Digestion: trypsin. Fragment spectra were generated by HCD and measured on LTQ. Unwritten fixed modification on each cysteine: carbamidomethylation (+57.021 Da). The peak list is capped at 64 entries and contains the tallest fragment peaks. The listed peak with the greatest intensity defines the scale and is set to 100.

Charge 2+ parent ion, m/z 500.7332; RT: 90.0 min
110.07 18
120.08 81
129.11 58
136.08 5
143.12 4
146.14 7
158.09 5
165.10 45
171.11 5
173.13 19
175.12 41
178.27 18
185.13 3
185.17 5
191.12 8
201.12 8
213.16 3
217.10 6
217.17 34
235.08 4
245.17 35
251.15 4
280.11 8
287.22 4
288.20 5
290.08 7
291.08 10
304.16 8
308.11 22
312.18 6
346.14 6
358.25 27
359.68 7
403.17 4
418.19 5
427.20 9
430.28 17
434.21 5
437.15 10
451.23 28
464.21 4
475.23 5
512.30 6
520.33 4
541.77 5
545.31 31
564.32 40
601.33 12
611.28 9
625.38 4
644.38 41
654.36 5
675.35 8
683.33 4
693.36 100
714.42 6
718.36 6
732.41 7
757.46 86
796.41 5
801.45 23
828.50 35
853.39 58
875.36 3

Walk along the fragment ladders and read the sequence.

With m/z 500.7332 and charge 2+, the precursor has a neutral mass of 999.452 Da.

y-ion ladder, read starting at the C-terminus, from H2O plus a proton (19.018):
y1 175.12: +156.10 = R
y2 304.16: +129.04 = E
y3 451.23: +147.07 = F
y4 564.32: +113.09 = L/I
y5 693.36: +129.04 = E
y6 853.39: +160.03 = C(+57.02)
Interval from the last y ion to the full peptide (MH+): 147.07 = F

b-ion series, N-terminus onward, starting at 1.007 (a proton):
b2 308.11: +307.10 = maybe C(+57.02) + F; order not shown
b3 437.15: +129.04 = E

The matching peptide is FCEIFER; 999.448 Da is its calculated mass. Telling L from I takes more than these masses.

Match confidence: secure
Fragment matches: imm F (120.08), y(1)-NH3 (158.09), y(1) (175.12), a(2) (280.11), y(2) (304.16), b(2) (308.11), internal CEI (403.17), y(6)-H2O++ (418.19), y(6)++ (427.20), y(3)-NH3 (434.21), b(3) (437.15), y(3) (451.23), y(4) (564.32), y(5)-H2O (675.35), y(5) (693.36), y(6) (853.39)